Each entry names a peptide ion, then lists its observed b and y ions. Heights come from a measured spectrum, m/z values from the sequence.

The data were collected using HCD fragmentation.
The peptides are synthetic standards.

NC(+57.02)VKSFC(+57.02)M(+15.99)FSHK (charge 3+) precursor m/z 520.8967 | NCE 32
147.11,63% <y1>;275.08,54% <b2>;284.17,24% <y2>;371.20,38% <y3>;374.15,20% <b3>
413.17,21% <y6(2+)>;486.71,12% <y7(2+)>;502.24,18% <b4>;518.27,51% <y4>;594.27,100% <y9(2+)>
643.80,96% <y10(2+)>;665.31,39% <y5>;736.34,9% <b6>;825.34,35% <y6>;972.41,20% <y7>
1059.44,53% <y8>;1187.53,7% <y9>

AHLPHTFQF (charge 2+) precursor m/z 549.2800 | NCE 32
166.09,34% <y1>;209.10,100% <b2>;278.65,8% <b5(2+)>;294.14,11% <y2>;322.19,41% <b3>
329.18,22% <b6(2+)>;402.71,7% <b7(2+)>;466.74,20% <b8(2+)>;556.30,12% <b5>;657.35,7% <b6>
679.32,10% <y5>;776.37,25% <y6>;804.42,28% <b7>;889.46,20% <y7>

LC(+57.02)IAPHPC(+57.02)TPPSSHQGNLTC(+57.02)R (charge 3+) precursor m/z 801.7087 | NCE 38
175.12,36% <y1>;274.12,100% <b2>;335.15,8% <y2>;387.21,32% <b3>;436.20,7% <y3>
458.24,8% <b4>;628.79,20% <y11(2+)>;677.32,76% <y12(2+)>;720.35,63% <y6>;848.40,48% <y7>
856.39,22% <y15(2+)>;985.46,11% <y8>;1072.50,13% <y9>;1256.58,32% <y11>;1353.63,45% <y12>
1454.68,8% <y13>

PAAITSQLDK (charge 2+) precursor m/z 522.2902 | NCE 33
147.11,21% <y1>;169.10,88% <b2>;240.13,82% <b3>;262.14,13% <y2>;353.22,15% <b4>
375.22,10% <y3>;454.27,5% <b5>;503.28,8% <y4>;590.31,24% <y5>;669.36,7% <b7>
691.36,75% <y6>;804.45,37% <y7>;875.48,100% <y8>;897.47,4% <b9>;946.52,71% <y9>

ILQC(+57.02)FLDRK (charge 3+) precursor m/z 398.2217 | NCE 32
147.11,7% <y1>;152.11,4% <y2(2+)>;227.18,10% <b2>;266.17,2% <y4(2+)>;303.21,57% <y2>
339.70,8% <y5(2+)>;355.23,5% <b3>;418.24,49% <y3>;419.72,15% <y6(2+)>;483.74,11% <y7(2+)>
515.26,2% <b4>;523.78,3% <b8(2+)>;531.32,60% <y4>;540.29,15% <y8(2+)>;678.39,74% <y5>
838.42,100% <y6>;966.48,8% <y7>

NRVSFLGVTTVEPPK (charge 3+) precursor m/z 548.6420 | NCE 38
147.11,11% <y1>;171.11,3% <y3(2+)>;244.17,28% <y2>;271.15,3% <b2>;335.69,1% <y6(2+)>
341.22,100% <y3>;370.22,2% <b3>;386.22,1% <y7(2+)>;387.72,1% <b7(2+)>;457.25,7% <b4>
470.26,8% <y4>;487.77,1% <b9(2+)>;569.33,9% <y5>;604.32,37% <b5>;652.35,1% <b12(2+)>
670.38,12% <y6>;687.39,1% <y13(2+)>;717.40,10% <b6>;749.41,1% <b14(2+)>;771.42,19% <y7>
774.43,65% <b7>;870.49,1% <y8>;873.49,8% <b8>;927.51,5% <y9>;974.54,1% <b9>

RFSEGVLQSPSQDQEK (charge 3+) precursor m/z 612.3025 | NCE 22
147.11,2% <y1>;276.16,2% <y2>;338.67,9% <b6(2+)>;391.21,1% <b3>;395.22,32% <b7(2+)>
404.21,2% <y3>;416.20,56% <y7(2+)>;459.25,20% <b8(2+)>;459.71,35% <y8(2+)>;502.76,48% <b9(2+)>
519.24,4% <y4>;520.25,3% <b4>;523.74,16% <y9(2+)>;577.27,10% <b5>;580.28,12% <y10(2+)>
594.80,2% <b11(2+)>;647.30,3% <y5>;658.33,1% <y12(2+)>;676.34,96% <b6>;716.35,1% <b13(2+)>
734.33,8% <y6>;780.38,1% <b14(2+)>;789.43,42% <b7>;831.38,100% <y7>;844.90,2% <b15(2+)>
917.48,22% <b8>;918.42,65% <y8>;1004.52,24% <b9>;1046.47,15% <y9>;1159.56,2% <y10>

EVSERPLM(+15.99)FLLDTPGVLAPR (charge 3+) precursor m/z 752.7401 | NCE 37
175.12,15% <y1>;229.12,16% <b2>;272.17,11% <y2>;343.21,16% <y3>;355.22,13% <y7(2+)>
456.29,24% <y4>;479.74,6% <b8(2+)>;553.27,6% <b9(2+)>;555.36,9% <y5>;601.29,7% <b5>
612.38,26% <y6>;666.36,5% <b11(2+)>;709.44,100% <y7>;810.48,34% <y8>;925.51,40% <y9>
958.47,16% <b8>;1014.55,8% <y18(2+)>;1038.59,31% <y10>;1105.53,22% <b9>;1218.62,13% <b10>
1298.75,5% <y12>;1446.73,5% <b12>;1547.78,4% <b13>

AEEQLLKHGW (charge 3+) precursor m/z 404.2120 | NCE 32
201.09,21% <b2>;205.10,17% <y1>;262.12,25% <y2>;320.68,6% <y5(2+)>;330.13,2% <b3>
377.22,7% <y6(2+)>;399.18,100% <y3>;441.25,3% <y7(2+)>;458.19,2% <b4>;505.77,5% <y8(2+)>
527.27,44% <y4>;570.30,6% <y9(2+)>;571.27,1% <b5>;640.36,40% <y5>;753.44,31% <y6>
881.50,3% <y7>

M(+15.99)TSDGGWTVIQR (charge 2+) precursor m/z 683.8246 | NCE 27
175.12,23% <y1>;249.09,94% <b2>;303.18,45% <y2>;336.12,9% <b3>;401.73,1% <y6(2+)>
416.26,68% <y3>;451.15,16% <b4>;458.75,1% <y8(2+)>;508.17,4% <b5>;515.33,35% <y4>
559.78,4% <y10(2+)>;565.19,3% <b6>;610.31,2% <y11(2+)>;616.38,82% <y5>;751.27,6% <b7>
802.46,30% <y6>;852.32,4% <b8>;859.48,30% <y7>;916.50,61% <y8>;951.39,5% <b9>
1031.53,63% <y9>;1064.47,3% <b10>;1118.56,100% <y10>;1192.53,2% <b11>;1219.61,15% <y11>

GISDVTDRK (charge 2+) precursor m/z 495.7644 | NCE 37
147.11,2% <y1>;171.11,39% <b2>;258.14,5% <b3>;303.21,30% <y2>;309.68,4% <y5(2+)>
367.20,5% <y6(2+)>;373.17,4% <b4>;410.71,14% <y7(2+)>;418.24,7% <y3>;472.24,4% <b5>
519.29,44% <y4>;618.36,46% <y5>;733.38,26% <y6>;820.42,100% <y7>